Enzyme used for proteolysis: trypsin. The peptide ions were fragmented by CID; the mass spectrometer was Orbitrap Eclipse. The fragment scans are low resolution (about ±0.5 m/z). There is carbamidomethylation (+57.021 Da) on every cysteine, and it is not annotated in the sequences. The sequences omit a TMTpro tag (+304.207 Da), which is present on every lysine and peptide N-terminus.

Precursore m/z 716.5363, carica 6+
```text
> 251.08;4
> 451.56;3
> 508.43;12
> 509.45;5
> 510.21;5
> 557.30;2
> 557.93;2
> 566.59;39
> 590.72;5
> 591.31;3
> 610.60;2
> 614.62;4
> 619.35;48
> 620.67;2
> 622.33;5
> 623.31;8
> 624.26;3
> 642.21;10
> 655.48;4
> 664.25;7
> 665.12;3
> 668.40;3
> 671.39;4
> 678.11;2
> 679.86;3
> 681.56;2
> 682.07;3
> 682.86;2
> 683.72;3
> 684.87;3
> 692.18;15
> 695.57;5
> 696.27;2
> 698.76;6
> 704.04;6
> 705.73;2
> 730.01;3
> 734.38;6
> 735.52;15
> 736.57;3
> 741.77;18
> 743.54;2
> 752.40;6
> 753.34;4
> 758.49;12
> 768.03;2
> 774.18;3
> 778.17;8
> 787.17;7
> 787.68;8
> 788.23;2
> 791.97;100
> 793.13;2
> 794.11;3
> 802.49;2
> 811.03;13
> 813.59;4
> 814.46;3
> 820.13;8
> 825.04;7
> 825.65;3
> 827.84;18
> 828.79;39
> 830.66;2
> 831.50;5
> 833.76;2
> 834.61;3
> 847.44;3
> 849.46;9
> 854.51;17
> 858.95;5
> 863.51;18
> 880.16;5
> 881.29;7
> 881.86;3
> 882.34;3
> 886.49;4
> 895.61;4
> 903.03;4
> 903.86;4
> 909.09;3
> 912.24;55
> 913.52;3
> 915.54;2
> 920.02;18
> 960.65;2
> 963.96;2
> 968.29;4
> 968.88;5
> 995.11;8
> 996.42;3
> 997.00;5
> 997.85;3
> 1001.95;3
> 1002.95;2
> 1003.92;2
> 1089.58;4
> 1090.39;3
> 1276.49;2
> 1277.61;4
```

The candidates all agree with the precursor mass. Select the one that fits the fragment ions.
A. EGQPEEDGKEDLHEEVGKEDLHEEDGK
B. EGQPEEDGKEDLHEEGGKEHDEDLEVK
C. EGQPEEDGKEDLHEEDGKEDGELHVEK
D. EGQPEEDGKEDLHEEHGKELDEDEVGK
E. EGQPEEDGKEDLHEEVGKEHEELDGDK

Answer: A

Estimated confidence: 0.99
Ions assigned: {"y2": 508.43, "y3": 623.31, "y4": 752.40, "y7++": 566.59, "y14+++": 741.77, "b3": 619.35, "b7": 1089.58, "b10++": 854.51, "b11++": 912.24, "b16+++": 811.03, "a3": 591.31, "y4-NH3 or y14-H2O+++": 735.52, "y5-H2O or y17+++": 863.51, "y2 M+1": 509.45, "y3 M+1": 624.26, "b7 M+1": 1090.39}